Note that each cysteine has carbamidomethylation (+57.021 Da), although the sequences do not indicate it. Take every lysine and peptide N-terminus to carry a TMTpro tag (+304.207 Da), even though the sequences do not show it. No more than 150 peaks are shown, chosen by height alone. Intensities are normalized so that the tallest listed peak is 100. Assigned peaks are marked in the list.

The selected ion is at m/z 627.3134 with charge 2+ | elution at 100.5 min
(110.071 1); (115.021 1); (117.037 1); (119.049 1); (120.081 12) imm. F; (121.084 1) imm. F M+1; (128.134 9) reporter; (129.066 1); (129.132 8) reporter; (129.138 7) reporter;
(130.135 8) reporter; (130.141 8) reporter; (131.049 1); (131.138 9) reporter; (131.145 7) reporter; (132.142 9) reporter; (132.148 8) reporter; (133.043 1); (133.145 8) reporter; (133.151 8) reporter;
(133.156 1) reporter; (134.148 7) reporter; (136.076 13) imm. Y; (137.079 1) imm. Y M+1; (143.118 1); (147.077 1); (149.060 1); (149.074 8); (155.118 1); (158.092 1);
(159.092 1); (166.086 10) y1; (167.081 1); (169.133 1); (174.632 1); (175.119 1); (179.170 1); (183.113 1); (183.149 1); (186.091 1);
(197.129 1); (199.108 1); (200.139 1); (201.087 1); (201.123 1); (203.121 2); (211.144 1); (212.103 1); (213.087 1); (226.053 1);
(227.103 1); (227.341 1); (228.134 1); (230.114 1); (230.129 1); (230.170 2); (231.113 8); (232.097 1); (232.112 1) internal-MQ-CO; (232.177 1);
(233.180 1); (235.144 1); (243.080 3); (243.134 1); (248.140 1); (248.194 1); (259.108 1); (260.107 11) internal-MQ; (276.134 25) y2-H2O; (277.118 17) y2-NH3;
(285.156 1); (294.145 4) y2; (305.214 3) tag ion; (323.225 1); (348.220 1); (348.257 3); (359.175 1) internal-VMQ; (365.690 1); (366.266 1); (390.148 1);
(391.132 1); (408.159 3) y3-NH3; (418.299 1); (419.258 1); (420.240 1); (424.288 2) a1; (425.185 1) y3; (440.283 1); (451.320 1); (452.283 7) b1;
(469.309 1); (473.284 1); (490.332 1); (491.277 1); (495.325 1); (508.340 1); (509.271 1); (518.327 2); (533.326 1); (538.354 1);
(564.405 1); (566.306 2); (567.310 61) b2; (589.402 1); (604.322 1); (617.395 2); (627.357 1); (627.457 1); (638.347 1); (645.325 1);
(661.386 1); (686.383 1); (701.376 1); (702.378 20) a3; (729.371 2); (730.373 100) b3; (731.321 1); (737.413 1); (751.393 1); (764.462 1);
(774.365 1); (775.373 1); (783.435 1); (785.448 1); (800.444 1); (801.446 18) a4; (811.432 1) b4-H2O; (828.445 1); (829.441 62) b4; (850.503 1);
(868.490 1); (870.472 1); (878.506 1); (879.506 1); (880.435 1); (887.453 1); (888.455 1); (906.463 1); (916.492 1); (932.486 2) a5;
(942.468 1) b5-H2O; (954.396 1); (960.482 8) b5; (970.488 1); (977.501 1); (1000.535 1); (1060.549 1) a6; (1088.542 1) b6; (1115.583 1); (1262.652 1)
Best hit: FDYVMQF - confident, 99%
Modifications: only the fixed ones
Elemental formula: C54[13C]7H85N9[15N]2O15S
Calculated mass: 1252.6123 Da
Precursor mass error: -0.0 ppm
Share of listed intensity explained: 86%
Cleavages seen: 6 of 6
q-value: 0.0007
Taxon: Rattus norvegicus
Peptide ends: one end was not made by the enzyme

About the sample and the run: The sample under study is from Rattus norvegicus. Recorded for this sample: material: hippocampus; time: aged (70 weeks old at start); tmt mix: ethanol gavage and water gavage rats; fraction: 7. Digestion was done with trypsin. For these measurements the instrument was Q Exactive HF.